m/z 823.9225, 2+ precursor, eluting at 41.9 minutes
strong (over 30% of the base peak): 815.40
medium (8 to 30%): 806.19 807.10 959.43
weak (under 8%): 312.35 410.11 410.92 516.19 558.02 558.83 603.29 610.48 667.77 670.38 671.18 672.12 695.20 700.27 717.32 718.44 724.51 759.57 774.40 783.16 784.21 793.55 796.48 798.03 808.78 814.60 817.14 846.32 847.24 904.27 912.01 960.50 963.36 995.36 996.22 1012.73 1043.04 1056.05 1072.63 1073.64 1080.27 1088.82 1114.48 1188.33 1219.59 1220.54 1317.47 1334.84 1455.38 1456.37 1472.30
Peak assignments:
516.19,y4
603.29,y5
610.48,y10++
667.77,y11++
670.38,b6-H2O
671.18,b6-NH3
672.12,b6-NH3 13C
717.32,y6
718.44,y6 13C
724.51,y12++
846.32,y7
847.24,y7 13C
959.43,y8
960.50,y8 13C
1072.63,y9
1073.64,y9 13C
1114.48,b10-NH3
1219.59,y10
Putative peptide: QAIDFLLENSGFHR, probability 0.99
PTMs: none
Precursor mass error: +5.6 ppm
Share of listed intensity explained: 26%
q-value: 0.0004
From protein: Radical SAM core domain-containing protein (C8U37_1309, A0A2T5I8U1)
Residues: 146-159
Protein's organism: Trichococcus patagoniensis
Observed mass: 1645.830 Da

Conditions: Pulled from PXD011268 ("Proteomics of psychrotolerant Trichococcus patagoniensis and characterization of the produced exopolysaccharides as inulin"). Sampled organism(s): Trichococcus patagoniensis. Experimental condition: strain: DSM 18806T; material: cells; treatment: growth at 30 °C; extract: French press lysate, in-gel tryptic digest; fraction: gel slice b. Digestion was done with trypsin. The peptide ions were fragmented by CID; the mass spectrometer was LTQ Orbitrap. Fragment m/z values are accurate only to about 0.5.